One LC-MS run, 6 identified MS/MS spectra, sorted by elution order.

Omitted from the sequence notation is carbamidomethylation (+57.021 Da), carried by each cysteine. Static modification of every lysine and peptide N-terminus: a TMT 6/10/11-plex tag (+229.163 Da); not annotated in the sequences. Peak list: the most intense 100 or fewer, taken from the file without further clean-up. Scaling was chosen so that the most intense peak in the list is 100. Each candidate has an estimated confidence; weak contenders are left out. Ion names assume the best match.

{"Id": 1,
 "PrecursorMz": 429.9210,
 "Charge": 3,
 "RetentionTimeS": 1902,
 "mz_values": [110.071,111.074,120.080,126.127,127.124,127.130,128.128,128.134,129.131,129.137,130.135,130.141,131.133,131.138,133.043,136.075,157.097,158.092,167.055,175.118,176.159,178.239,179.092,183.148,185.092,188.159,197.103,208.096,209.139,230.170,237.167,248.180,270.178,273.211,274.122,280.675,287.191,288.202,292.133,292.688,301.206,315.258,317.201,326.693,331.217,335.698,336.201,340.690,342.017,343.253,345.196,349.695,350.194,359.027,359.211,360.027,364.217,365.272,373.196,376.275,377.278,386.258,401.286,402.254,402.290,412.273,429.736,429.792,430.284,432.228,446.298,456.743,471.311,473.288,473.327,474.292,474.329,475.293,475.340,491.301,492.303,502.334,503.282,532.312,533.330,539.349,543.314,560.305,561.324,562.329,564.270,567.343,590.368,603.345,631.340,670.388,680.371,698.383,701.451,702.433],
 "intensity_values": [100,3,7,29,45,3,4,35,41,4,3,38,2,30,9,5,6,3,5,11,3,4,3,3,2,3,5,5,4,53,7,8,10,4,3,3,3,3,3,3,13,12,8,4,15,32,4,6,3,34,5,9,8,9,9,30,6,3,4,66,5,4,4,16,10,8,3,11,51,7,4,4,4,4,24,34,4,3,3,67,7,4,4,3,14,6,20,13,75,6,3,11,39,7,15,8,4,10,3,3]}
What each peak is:
| m/z | ion |
|---|---|
| 376.275 | y1 +K |
| 491.301 | y2 +D |
| 590.368 | y3 +V |
| 364.217 | y4^2 +H |
| 343.253 | b1 +L |
| 474.292 | b2 +M |
| 561.324 | b3 +S |
| 698.383 | b4 +H |
| 349.695 | b4^2 |
| 456.743 | b6^2 +VD |
| 473.288 | y2-H2O |
| 543.314 | b3-H2O |
| 680.371 | b4-H2O |
| 340.690 | b4-H2O^2 |
| 315.258 | a1 |
| 446.298 | a2 |
| 533.330 | a3 |
| 670.388 | a4 |
| 110.071 | Imm-H |
| 230.170 | cleaved tag |
| 126.127 | reporter ion |
| 127.124 | reporter ion |
| 127.130 | reporter ion |
| 128.128 | reporter ion |
| 128.134 | reporter ion |
| 129.131 | reporter ion |
| 129.137 | reporter ion |
| 130.135 | reporter ion |
| 130.141 | reporter ion |
| 131.133 | reporter ion |
| 131.138 | reporter ion |
| 111.074 | Imm-H M+1 |
| 350.194 | b4^2 M+1 |
| 377.278 | y1 M+1 |
| 475.293 | b2 M+1 |
| 492.303 | y2 M+1 |
| 562.329 | b3 M+1 |
Proposed peptide: LMSHVDK
ID confidence: 0.99
Modified residues: only the fixed ones
Chemical formula: C51[13C]8H100N12[15N]2O15S
Precursor mass error: -0.8 ppm
Order not fixed by the main ion series: none

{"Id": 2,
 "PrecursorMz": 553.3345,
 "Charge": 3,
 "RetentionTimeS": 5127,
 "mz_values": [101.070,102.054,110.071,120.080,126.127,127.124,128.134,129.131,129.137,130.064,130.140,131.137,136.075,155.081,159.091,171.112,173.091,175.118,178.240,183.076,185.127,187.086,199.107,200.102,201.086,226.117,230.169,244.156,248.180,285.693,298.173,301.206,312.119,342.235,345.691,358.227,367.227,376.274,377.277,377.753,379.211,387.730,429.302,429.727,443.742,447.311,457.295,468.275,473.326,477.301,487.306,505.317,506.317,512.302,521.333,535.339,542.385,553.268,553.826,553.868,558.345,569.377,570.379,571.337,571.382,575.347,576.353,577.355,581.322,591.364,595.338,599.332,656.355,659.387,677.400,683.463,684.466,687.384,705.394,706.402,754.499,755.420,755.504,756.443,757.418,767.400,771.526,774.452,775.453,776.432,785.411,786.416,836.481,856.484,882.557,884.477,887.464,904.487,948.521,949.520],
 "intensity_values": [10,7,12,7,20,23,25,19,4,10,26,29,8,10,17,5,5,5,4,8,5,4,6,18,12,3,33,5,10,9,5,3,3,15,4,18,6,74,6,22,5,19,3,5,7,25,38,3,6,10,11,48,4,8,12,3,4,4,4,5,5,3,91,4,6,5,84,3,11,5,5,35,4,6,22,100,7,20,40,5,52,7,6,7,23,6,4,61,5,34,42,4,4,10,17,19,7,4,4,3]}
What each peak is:
| m/z | ion |
|---|---|
| 376.274 | y1 +K |
| 505.317 | y2 +E |
| 576.353 | y3 +A |
| 705.394 | y4 +E |
| 776.432 | y5 +A |
| 904.487 | y6 +Q |
| 358.227 | b1 +Q |
| 457.295 | b2 +V |
| 570.379 | b3 +L |
| 683.463 | b4 +L |
| 754.499 | b5 +A |
| 882.557 | b6 +Q |
| 487.306 | y2-H2O |
| 244.156 | y2-H2O^2 |
| 558.345 | y3-H2O |
| 687.384 | y4-H2O |
| 887.464 | y6-NH3 |
| 443.742 | y6-H2O^2 |
| 429.302 | a2 |
| 542.385 | a3 |
| 173.091 | internal-AE-CO |
| 183.076 | internal-AE-H2O |
| 185.127 | internal-LA |
| 200.102 | internal-AQ |
| 201.086 | internal-AE |
| 101.070 | Imm-Q |
| 102.054 | Imm-E |
| 230.169 | cleaved tag |
| 126.127 | reporter ion |
| 127.124 | reporter ion |
| 128.134 | reporter ion |
| 129.131 | reporter ion |
| 129.137 | reporter ion |
| 130.140 | reporter ion |
| 131.137 | reporter ion |
| 377.277 | y1 M+1 |
| 506.317 | y2 M+1 |
| 571.382 | b3 M+1 |
| 577.355 | y3 M+1 |
| 684.466 | b4 M+1 |
| 706.402 | y4 M+1 |
| 755.504 | b5 M+1 |
Proposed peptide: QVLLAQAEAEK
ID confidence: 0.99
Modified residues: only the fixed ones
Chemical formula: C68[13C]8H130N16[15N]2O22
Precursor mass error: +0.0 ppm
Order not fixed by the main ion series: none

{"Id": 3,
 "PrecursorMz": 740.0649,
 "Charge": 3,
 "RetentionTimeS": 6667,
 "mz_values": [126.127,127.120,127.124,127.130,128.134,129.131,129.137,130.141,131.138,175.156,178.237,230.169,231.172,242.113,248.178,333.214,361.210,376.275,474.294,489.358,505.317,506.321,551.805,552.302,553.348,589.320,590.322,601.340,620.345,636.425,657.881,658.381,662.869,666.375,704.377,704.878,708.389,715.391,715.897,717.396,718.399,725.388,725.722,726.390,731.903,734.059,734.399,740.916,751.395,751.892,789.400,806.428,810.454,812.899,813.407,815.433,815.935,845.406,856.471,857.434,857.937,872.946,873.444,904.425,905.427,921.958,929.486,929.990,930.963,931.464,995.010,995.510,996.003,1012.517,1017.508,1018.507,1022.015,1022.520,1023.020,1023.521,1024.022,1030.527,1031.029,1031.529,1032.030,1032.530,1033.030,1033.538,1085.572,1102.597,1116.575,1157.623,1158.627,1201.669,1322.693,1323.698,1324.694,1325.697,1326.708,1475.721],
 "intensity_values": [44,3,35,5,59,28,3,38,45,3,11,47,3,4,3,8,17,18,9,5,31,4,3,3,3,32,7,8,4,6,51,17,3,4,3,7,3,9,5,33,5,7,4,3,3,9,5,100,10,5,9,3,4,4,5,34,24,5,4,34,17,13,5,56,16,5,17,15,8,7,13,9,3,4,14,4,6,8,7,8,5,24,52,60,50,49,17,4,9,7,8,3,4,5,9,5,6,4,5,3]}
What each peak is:
| m/z | ion |
|---|---|
| 376.275 | y1 +K |
| 505.317 | y2 +E |
| 620.345 | y3 +D |
| 717.396 | y4 +P |
| 1102.597 | y8 |
| 551.805 | y8^2 |
| 1201.669 | y9 +V |
| 601.340 | y9^2 |
| 657.881 | y10^2 +I |
| 715.391 | y11^2 +D |
| 815.433 | y13^2 +AE |
| 872.946 | y14^2 +D |
| 929.486 | y15^2 +L |
| 361.210 | b1 +M |
| 474.294 | b2 +L |
| 589.320 | b3 +D |
| 789.400 | b5 +AE |
| 904.425 | b6 +D |
| 1017.508 | b7 +I |
| 1116.575 | b8 +V |
| 751.395 | b12^2 |
| 857.434 | b14^2 +PD |
| 921.958 | b15^2 +E |
| 856.471 | y5-NH3 |
| 1085.572 | y8-NH3 |
| 806.428 | y13-H2O^2 |
| 333.214 | a1 |
| 734.059 | precursor-H2O^3 |
| 230.169 | cleaved tag |
| 126.127 | reporter ion |
| 127.120 | reporter ion |
| 127.124 | reporter ion |
| 127.130 | reporter ion |
| 128.134 | reporter ion |
| 129.131 | reporter ion |
| 129.137 | reporter ion |
| 130.141 | reporter ion |
| 131.138 | reporter ion |
| 231.172 | cleaved tag M+1 |
| 506.321 | y2 M+1 |
| 552.302 | y8^2 M+1 |
| 590.322 | b3 M+1 |
| 658.381 | y10^2 M+1 |
| 715.897 | y11^2 M+1 |
| 718.399 | y4 M+1 |
| 734.399 | precursor-H2O^3 M+1 |
| 751.892 | b12^2 M+1 |
| 815.935 | y13^2 M+1 |
| 857.937 | b14^2 M+1 |
| 873.444 | y14^2 M+1 |
| 905.427 | b6 M+1 |
| 929.990 | y15^2 M+1 |
| 1018.507 | b7 M+1 |
Proposed peptide: MLDAEDIVGTARPDEK
ID confidence: 0.99
Modified residues: only the fixed ones
Chemical formula: C89[13C]8H162N22[15N]2O32S
Precursor mass error: +0.5 ppm
Order not fixed by the main ion series: A4-E5, G9-R12

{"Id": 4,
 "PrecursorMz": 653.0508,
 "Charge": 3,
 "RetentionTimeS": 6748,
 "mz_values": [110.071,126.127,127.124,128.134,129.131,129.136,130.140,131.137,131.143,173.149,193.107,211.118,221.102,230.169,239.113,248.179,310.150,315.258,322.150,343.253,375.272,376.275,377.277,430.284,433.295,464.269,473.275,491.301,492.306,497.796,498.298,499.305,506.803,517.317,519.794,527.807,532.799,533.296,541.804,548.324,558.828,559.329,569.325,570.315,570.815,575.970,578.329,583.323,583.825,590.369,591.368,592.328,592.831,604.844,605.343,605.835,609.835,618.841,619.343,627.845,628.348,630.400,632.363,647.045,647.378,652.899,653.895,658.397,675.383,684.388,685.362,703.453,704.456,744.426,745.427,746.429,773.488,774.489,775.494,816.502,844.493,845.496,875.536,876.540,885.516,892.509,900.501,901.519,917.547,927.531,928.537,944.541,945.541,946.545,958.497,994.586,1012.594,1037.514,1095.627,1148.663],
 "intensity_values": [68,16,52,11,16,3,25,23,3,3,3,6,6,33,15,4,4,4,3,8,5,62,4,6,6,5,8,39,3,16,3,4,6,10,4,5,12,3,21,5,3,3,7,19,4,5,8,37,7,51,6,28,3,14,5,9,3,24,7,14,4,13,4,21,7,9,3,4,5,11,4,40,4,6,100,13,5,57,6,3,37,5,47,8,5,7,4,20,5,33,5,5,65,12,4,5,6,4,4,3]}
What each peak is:
| m/z | ion |
|---|---|
| 376.275 | y1 +K |
| 491.301 | y2 +D |
| 590.369 | y3 +V |
| 703.453 | y4 +L |
| 774.489 | y5 +A |
| 875.536 | y6 +T |
| 1012.594 | y7 +H |
| 506.803 | y7^2 |
| 343.253 | b1 +L |
| 430.284 | b2 +S |
| 517.317 | b3 +S |
| 630.400 | b4 +L |
| 745.427 | b5 +D |
| 844.493 | b6 +V |
| 945.541 | b7 +T |
| 541.804 | b8^2 +H |
| 592.328 | b9^2 +T |
| 627.845 | b10^2 +A |
| 684.388 | b11^2 +L |
| 994.586 | y7-H2O |
| 497.796 | y7-H2O^2 |
| 1095.627 | y8-H2O |
| 548.324 | y8-H2O^2 |
| 499.305 | b3-H2O |
| 927.531 | b7-H2O |
| 532.799 | b8-H2O^2 |
| 583.323 | b9-H2O^2 |
| 618.841 | b10-H2O^2 |
| 675.383 | b11-H2O^2 |
| 315.258 | a1 |
| 816.502 | a6 |
| 917.547 | a7 |
| 647.045 | precursor-H2O^3 |
| 211.118 | internal-TH-CO |
| 221.102 | internal-TH-H2O |
| 239.113 | internal-TH |
| 310.150 | internal-HTA |
| 110.071 | Imm-H |
| 230.169 | cleaved tag |
| 126.127 | reporter ion |
| 127.124 | reporter ion |
| 128.134 | reporter ion |
| 129.131 | reporter ion |
| 129.136 | reporter ion |
| 130.140 | reporter ion |
| 131.137 | reporter ion |
| 131.143 | reporter ion |
| 377.277 | y1 M+1 |
| 492.306 | y2 M+1 |
| 498.298 | y7-H2O^2 M+1 |
| 533.296 | b8-H2O^2 M+1 |
| 583.825 | b9-H2O^2 M+1 |
| 591.368 | y3 M+1 |
| 592.831 | b9^2 M+1 |
| 619.343 | b10-H2O^2 M+1 |
| 628.348 | b10^2 M+1 |
| 647.378 | precursor-H2O^3 M+1 |
| 704.456 | y4 M+1 |
| 746.429 | b5 M+1 |
| 775.494 | y5 M+1 |
| 845.496 | b6 M+1 |
| 876.540 | y6 M+1 |
| 928.537 | b7-H2O M+1 |
| 946.545 | b7 M+1 |
Proposed peptide: LSSLDVTHTALVDK
ID confidence: 0.99
Modified residues: only the fixed ones
Chemical formula: C81[13C]8H151N19[15N]2O27
Precursor mass error: +0.4 ppm
Order not fixed by the main ion series: none

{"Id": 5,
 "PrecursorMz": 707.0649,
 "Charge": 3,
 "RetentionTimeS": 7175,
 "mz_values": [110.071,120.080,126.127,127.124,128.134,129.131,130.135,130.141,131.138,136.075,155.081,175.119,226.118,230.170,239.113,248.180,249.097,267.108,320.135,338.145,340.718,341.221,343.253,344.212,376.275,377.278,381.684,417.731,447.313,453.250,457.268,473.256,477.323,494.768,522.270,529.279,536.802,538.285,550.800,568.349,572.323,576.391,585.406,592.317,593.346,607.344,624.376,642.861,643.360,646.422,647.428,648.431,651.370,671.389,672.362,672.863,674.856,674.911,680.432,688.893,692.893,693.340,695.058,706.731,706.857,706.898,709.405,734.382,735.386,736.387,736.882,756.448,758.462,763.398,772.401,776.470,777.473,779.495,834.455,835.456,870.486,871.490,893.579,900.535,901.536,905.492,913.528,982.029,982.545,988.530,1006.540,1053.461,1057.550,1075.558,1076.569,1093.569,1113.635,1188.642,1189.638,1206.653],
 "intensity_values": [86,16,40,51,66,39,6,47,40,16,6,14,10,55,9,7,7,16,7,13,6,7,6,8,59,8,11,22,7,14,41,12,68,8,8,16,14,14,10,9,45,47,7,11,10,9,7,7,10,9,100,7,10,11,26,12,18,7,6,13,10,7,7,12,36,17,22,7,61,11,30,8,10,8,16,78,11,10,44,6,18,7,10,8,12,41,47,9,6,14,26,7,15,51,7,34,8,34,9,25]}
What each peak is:
| m/z | ion |
|---|---|
| 376.275 | y1 +K |
| 477.323 | y2 +T |
| 576.391 | y3 +V |
| 647.428 | y4 +A |
| 776.470 | y5 +E |
| 913.528 | y6 +H |
| 457.268 | y6^2 |
| 1113.635 | y8 +SI |
| 344.212 | b1 +N |
| 572.323 | b3 +LD |
| 735.386 | b4 +Y |
| 834.455 | b5 +V |
| 905.492 | b6 +A |
| 1006.540 | b7 +T |
| 1093.569 | b8 +S |
| 1206.653 | b9 +I |
| 672.362 | b10^2 +H |
| 736.882 | b11^2 +E |
| 772.401 | b12^2 +A |
| 758.462 | y5-H2O |
| 988.530 | b7-H2O |
| 1075.558 | b8-H2O |
| 1188.642 | b9-H2O |
| 763.398 | b12-H2O^2 |
| 239.113 | internal-HE-CO |
| 249.097 | internal-HE-H2O |
| 267.108 | internal-HE |
| 320.135 | internal-HEA-H2O |
| 338.145 | internal-HEA |
| 110.071 | Imm-H |
| 136.075 | Imm-Y |
| 230.170 | cleaved tag |
| 126.127 | reporter ion |
| 127.124 | reporter ion |
| 128.134 | reporter ion |
| 129.131 | reporter ion |
| 130.135 | reporter ion |
| 130.141 | reporter ion |
| 131.138 | reporter ion |
| 377.278 | y1 M+1 |
| 648.431 | y4 M+1 |
| 672.863 | b10^2 M+1 |
| 736.387 | b4 M+1 |
| 777.473 | y5 M+1 |
| 835.456 | b5 M+1 |
| 1076.569 | b8-H2O M+1 |
| 1189.638 | b9-H2O M+1 |
Proposed peptide: NLDYVATSIHEAVTK
ID confidence: 0.99
Modified residues: only the fixed ones
Chemical formula: C89[13C]8H157N21[15N]2O29
Precursor mass error: +0.1 ppm
Order not fixed by the main ion series: L2-D3

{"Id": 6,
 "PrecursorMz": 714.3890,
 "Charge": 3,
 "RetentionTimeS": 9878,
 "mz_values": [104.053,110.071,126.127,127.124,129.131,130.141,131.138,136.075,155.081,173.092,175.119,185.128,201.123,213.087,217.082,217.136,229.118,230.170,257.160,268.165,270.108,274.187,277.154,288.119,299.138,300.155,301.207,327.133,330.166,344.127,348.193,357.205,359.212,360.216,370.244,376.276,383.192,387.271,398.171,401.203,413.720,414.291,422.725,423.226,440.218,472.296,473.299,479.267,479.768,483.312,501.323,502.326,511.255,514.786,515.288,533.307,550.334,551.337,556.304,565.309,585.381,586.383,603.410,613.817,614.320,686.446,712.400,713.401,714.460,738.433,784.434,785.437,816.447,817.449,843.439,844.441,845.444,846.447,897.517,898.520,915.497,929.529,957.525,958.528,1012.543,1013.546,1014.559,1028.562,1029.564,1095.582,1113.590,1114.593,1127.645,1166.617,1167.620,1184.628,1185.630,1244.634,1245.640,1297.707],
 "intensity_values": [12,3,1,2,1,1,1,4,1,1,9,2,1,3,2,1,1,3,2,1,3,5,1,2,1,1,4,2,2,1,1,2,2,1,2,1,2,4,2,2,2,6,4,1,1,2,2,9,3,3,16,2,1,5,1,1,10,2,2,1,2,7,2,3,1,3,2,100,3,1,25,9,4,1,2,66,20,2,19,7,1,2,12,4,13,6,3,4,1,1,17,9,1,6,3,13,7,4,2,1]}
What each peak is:
| m/z | ion |
|---|---|
| 175.119 | y1 +R |
| 274.187 | y2 +V |
| 387.271 | y3 +L |
| 550.334 | y4 +Y |
| 357.205 | y5^2 +Y |
| 784.434 | y6 +A |
| 897.517 | y7 +L |
| 1012.543 | y8 +D |
| 1113.590 | y9 +T |
| 1184.628 | y10 +A |
| 1297.707 | y11 +L |
| 614.320 | y16^3 |
| 301.207 | b1 +A |
| 414.291 | b2 +L |
| 501.323 | b3 +S |
| 844.441 | b6 +PDM |
| 957.525 | b7 +L |
| 1028.562 | b8 +A |
| 1244.634 | b10 +TD |
| 257.160 | y2-NH3 |
| 370.244 | y3-NH3 |
| 533.307 | y4-NH3 |
| 1095.582 | y9-H2O |
| 1166.617 | y10-H2O |
| 483.312 | b3-H2O |
| 816.447 | a6 |
| 929.529 | a7 |
| 155.081 | internal-AT-H2O |
| 173.092 | internal-AT |
| 185.128 | internal-LA |
| 201.123 | internal-LS |
| 213.087 | internal-PD |
| 217.082 | internal-TD |
| 229.118 | internal-DL |
| 270.108 | internal-ATD-H2O |
| 277.154 | internal-YL |
| 288.119 | internal-ATD |
| 299.138 | internal-YY-CO |
| 300.155 | internal-DLA |
| 327.133 | internal-YY |
| 330.166 | internal-TDL |
| 344.127 | internal-PDM |
| 348.193 | internal-LAY |
| 398.171 | internal-AYY |
| 401.203 | internal-LATD |
| 440.218 | internal-YYL |
| 511.255 | internal-LAYY |
| 104.053 | Imm-M |
| 136.075 | Imm-Y |
| 230.170 | cleaved tag |
| 126.127 | reporter ion |
| 127.124 | reporter ion |
| 129.131 | reporter ion |
| 130.141 | reporter ion |
| 131.138 | reporter ion |
| 502.326 | b3 M+1 |
| 551.337 | y4 M+1 |
| 785.437 | y6 M+1 |
| 817.449 | a6 M+1 |
| 845.444 | b6 M+1 |
| 846.447 | b6 M+2 |
| 898.520 | y7 M+1 |
| 958.528 | b7 M+1 |
| 1013.546 | y8 M+1 |
| 1029.564 | b8 M+1 |
| 1114.593 | y9 M+1 |
| 1167.620 | y10-H2O M+1 |
| 1185.630 | y10 M+1 |
| 1245.640 | b10 M+1 |
Proposed peptide: ALSPDMLATDLAYYLVR
ID confidence: 0.99
Modified residues: only the fixed ones
Chemical formula: C95[13C]4H158N21[15N]O28S
Precursor mass error: +0.5 ppm
Order not fixed by the main ion series: P4-M6

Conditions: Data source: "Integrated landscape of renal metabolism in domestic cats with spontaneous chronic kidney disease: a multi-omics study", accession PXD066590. Sample organism: Felis catus. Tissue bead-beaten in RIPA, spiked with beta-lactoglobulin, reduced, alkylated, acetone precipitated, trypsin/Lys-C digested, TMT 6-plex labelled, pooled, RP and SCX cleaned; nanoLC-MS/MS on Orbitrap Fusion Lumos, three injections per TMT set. Experimental condition: material: kidney cortex. Digest: trypsin. Recorded on Orbitrap Fusion Lumos.